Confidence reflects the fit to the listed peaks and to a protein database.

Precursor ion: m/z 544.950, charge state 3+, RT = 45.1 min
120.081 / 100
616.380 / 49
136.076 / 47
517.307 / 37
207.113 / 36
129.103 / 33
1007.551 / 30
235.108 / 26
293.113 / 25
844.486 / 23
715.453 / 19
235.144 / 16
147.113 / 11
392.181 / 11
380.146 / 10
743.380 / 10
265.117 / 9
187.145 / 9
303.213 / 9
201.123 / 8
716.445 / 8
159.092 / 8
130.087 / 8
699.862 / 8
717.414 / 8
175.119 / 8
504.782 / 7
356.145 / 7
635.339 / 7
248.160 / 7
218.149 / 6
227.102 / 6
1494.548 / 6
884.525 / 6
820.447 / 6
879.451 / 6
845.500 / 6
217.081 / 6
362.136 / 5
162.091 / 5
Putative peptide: FSEYVYEVVVDRK
Confidence: 99%
PTMs: none
Chemical formula: C76H113N17O23
Calculated monoisotopic mass: 1631.8195 Da
Share of listed intensity explained: 79%
Bonds covered: 10 of 12
Protein: Bleomycin hydrolase (BLMH, Q13867)
Precursor neutral mass: 1631.828 Da
Peaks accounted for:
120.081 → Imm-F
129.103 → y1-18
130.087 → y1-17
136.076 → Imm-Y
147.113 → y1
207.113 → a2
217.081 → int(SE)
235.108 → b2
265.117 → int(EY-28)
293.113 → int(EY)
303.213 → y2
362.136 → int(SEY-18)
380.146 → int(SEY)
392.181 → int(EYV)
517.307 → y4
616.380 → y5
635.339 → y10^2+
699.862 → y11^2+
715.453 → y6
743.380 → y12^2+
844.486 → y7
1007.551 → y8

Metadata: This sample is of Homo sapiens origin. Fragmented using HCD.